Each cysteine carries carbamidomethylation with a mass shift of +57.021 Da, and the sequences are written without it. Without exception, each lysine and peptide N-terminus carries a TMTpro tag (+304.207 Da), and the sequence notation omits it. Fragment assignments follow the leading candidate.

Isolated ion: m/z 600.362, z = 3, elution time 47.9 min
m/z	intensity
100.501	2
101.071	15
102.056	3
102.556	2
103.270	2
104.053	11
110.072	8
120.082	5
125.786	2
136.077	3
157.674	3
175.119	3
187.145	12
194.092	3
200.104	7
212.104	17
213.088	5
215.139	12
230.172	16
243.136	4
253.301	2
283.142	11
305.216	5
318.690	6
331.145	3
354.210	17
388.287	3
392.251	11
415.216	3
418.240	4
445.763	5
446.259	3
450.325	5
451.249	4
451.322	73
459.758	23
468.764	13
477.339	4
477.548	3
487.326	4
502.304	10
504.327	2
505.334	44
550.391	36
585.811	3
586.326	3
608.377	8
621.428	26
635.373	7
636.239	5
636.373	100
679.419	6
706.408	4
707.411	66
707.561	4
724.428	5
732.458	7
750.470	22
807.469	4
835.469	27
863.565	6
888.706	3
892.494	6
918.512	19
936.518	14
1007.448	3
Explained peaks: y_1 +K = 451.322 | y_2 +V = 550.391 | y_3 +A = 621.428 | y_4 +E = 750.470 | b_1 +S = 392.251 | b_2 +L = 505.334 | b_3 +M = 636.373 | b_4 +A = 707.411 | b_5 +Q = 835.469 | b_6 +T = 936.518 | y_4-H2O = 732.458 | b_2-H2O = 487.326 | b_6-H2O = 918.512 | a_2 = 477.339 | a_3 = 608.377 | a_4 = 679.419 | int. TL-CO = 187.145 | int. AQ = 200.104 | int. TL = 215.139 | int. LE = 243.136 | int. MAQ = 331.145 | immonium Q = 101.071 | immonium E = 102.056 | immonium M = 104.053 | cleaved tag = 305.216
Candidate peptides:
1. SLMAQTLEAVK (99%)
Mods: only the fixed ones; Calculated mass: 1798.0520 Da; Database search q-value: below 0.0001; Source protein: Small ribosomal subunit protein uS7m (Mrps7, Q80X85); Protein positions: 109-119; Neutral mass: 1798.064 Da; Stretches of unproven order: none

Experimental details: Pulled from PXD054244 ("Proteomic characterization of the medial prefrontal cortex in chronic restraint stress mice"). The analysed material came from Mus musculus. Sample details: material: medial prefrontal cortex. Proteolysis was carried out with trypsin. The measurements were made on Orbitrap Fusion Lumos.